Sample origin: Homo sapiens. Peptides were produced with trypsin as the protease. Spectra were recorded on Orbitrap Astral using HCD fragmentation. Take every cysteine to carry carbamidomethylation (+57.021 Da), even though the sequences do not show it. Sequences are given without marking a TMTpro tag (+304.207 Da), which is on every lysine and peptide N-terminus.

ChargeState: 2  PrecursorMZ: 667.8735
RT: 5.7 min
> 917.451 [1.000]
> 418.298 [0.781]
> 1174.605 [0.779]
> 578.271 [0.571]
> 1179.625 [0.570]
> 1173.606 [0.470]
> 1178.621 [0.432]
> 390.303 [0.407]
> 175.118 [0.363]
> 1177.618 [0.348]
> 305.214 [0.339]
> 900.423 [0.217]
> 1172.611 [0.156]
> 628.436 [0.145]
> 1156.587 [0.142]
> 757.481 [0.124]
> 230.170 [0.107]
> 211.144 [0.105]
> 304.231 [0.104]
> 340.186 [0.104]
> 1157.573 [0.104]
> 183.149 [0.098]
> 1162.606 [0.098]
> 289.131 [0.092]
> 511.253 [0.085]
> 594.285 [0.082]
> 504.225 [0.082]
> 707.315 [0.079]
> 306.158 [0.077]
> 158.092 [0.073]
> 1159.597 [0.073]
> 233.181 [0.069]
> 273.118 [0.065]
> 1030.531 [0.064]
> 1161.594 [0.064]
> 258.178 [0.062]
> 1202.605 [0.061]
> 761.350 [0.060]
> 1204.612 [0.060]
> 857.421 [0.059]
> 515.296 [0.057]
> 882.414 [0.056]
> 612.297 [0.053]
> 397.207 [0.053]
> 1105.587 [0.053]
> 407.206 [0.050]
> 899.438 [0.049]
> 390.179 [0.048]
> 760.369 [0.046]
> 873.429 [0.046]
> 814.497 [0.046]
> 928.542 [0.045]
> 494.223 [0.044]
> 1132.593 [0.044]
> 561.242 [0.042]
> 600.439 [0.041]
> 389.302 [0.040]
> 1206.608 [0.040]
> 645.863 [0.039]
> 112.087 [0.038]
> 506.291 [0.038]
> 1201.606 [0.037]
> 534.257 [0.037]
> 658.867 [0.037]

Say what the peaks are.
imm. R-17 = 112.087; y1-17 = 158.092; y1 = 175.118; internal PL-28 = 183.149; internal PL = 211.144; internal GNT = 273.118; y2-17 = 289.131; whole tag = 305.214; y2 = 306.158; internal PLE = 340.186; y3-17 = 390.179; a1 = 390.303; internal PLEG = 397.207; y3 = 407.206; b1 = 418.298; y4-17 = 504.225; internal PLEGN = 511.253; y5-17 = 561.242; y5 = 578.271; a3 = 600.439; internal PLEGNT = 612.297; b3 = 628.436; precursor-18^2+ = 658.867; y6 = 707.315; b4 = 757.481; b5 = 814.497; y8-18 = 899.438; y8-17 = 900.423; y8 = 917.451; b6 = 928.542

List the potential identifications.
1. LPLEGNTMR [99%]

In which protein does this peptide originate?
Nidogen-1 (NID1, P14543), residues 957 to 965.

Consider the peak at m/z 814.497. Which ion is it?
Identity of m/z 814.497: b5 - the first 5 residues (LPLEG), charge 1+.